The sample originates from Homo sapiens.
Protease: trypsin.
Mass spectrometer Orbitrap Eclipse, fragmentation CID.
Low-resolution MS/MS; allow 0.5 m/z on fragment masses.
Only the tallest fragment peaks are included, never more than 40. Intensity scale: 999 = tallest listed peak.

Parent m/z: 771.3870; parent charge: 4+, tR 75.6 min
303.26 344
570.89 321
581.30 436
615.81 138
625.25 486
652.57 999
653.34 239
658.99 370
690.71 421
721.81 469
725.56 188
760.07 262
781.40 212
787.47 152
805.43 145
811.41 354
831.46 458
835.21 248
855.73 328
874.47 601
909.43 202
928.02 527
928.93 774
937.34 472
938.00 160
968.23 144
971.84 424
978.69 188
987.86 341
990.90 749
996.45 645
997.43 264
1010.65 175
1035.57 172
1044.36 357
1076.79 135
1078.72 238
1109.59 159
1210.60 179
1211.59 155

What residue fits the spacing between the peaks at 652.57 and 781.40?
The gap equals 128.83 and corresponds to glutamate (E), which has a residue mass of 129.04.

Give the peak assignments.
ion	m/z
y2 +QR	303.26
y4 +YD	581.30
y5 +A	652.57
y6 +E	781.40
y7 +Q	909.43
y8 +S	996.45
y9 +I	1109.59
y10 +T	1210.60
y13^2 +EK[TMTpro]Y	968.23
y16^3 +SRV	760.07
y18^3 +DV	831.46
y19^3 +E	874.47
y21^3 +EY	971.84
y22^3 +G	990.90
b12^2	855.73
b12^3	570.89
b13^2 +Y	937.34
b13^3	625.25
b14^2 +T	987.86
b14^3	658.99
b15^2 +I	1044.36
b16^3 +S	725.56
b18^3 +QE	811.41
b19^3 +A	835.21
b14-H2O^2	978.69
b16-H2O^2	1078.72
y8+i	997.43
y10+i	1211.59

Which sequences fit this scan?
LGEYEDVSRVEK[TMTpro]YTISQEAYDQR - 99%

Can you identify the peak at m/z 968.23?
At m/z 968.23: y13^2, corresponding to the last 13 residues (EKYTISQEAYDQR), charge 2+.

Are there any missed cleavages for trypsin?
2, C-terminal to R9 and K12.